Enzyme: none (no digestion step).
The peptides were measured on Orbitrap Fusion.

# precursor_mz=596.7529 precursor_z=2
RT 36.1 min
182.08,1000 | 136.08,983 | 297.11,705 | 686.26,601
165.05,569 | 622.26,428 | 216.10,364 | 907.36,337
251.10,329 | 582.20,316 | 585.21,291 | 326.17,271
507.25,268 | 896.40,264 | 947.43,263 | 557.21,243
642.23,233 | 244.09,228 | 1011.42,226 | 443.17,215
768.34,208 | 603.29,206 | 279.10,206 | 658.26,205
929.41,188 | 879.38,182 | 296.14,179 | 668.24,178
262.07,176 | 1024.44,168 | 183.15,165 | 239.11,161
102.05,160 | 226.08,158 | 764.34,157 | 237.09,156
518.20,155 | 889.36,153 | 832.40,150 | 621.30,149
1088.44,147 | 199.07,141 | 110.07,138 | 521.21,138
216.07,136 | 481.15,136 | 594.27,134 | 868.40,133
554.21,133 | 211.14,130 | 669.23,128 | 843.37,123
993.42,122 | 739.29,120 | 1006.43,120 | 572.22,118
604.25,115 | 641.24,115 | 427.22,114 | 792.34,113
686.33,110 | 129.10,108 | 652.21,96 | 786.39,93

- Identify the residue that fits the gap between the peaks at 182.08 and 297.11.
  A difference of 115.03 is observed; it matches aspartate (D), residue mass 115.03.

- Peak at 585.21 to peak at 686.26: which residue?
  The residue matching the gap of 101.05 is threonine (T), residue mass 101.05.

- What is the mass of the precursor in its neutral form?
  1191.491 Da, which is the difference m/z − 1.00728 multiplied by 2.

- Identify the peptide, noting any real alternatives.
  NEM[Oxidation]GHTPLDY
Match confidence: confident

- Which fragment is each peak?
  102.05,imm. E
110.07,imm. H
136.08,imm. Y
182.08,y1
183.15,internal PL-CO
211.14,internal PL
216.10,a2
226.08,b2-H2O
239.11,internal HT
244.09,b2
279.10,y2-H2O
296.14,internal GHT
297.11,y2
326.17,internal PLD
427.22,internal TPLD
443.17,internal M[Oxidation]GHT
507.25,y4
521.21,b5-CH4SO
557.21,a5
585.21,b5
622.26,b6-CH4SO
658.26,a6
668.24,b6-H2O
669.23,b6-NH3
686.26,b6
832.40,b8-CH4SO
868.40,a8
896.40,b8
947.43,b9-CH4SO
993.42,b9-H2O
1011.42,b9

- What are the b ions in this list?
  b2, b5, b6, b8 and b9.

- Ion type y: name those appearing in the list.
  y1, y2 and y4.

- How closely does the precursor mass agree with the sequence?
  The computed m/z is 596.7506; the error is therefore +3.9 ppm.

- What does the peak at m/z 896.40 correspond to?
  The peak at m/z 896.40 is assigned to b8, which represents the first 8 residues (NEMGHTPL), charge 1+.